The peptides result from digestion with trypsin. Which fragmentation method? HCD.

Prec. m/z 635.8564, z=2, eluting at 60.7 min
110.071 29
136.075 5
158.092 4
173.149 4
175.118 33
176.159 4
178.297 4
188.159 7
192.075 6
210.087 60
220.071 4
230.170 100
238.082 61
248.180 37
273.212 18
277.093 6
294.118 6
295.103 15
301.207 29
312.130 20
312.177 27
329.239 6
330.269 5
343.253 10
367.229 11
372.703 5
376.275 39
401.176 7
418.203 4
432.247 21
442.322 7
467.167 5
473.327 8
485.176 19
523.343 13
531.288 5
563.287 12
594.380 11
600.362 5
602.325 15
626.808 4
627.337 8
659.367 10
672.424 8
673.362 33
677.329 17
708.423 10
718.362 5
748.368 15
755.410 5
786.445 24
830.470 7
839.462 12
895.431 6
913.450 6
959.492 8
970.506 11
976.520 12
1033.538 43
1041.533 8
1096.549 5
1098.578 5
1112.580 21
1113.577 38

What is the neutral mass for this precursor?
Result 1269.698 Da; calc: (m/z − 1.00728) × 2.

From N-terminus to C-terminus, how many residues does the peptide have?
It contains 7 residues.

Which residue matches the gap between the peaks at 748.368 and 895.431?
Measured gap 147.063 versus residue mass 147.068: a match to phenylalanine (F).

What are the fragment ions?
376.275 = y1, 523.343 = y2, 594.380 = y3, 708.423 = y4, 839.462 = y5, 970.506 = y6, 301.207 = b1, 432.247 = b2, 563.287 = b3, 677.329 = b4, 748.368 = b5, 895.431 = b6, 273.212 = a1, 627.337 = precursor-NH3²⁺, 230.170 = intact tag

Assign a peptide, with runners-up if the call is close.
[TMT6plex]-AMMNAFK[TMT6plex] (99%)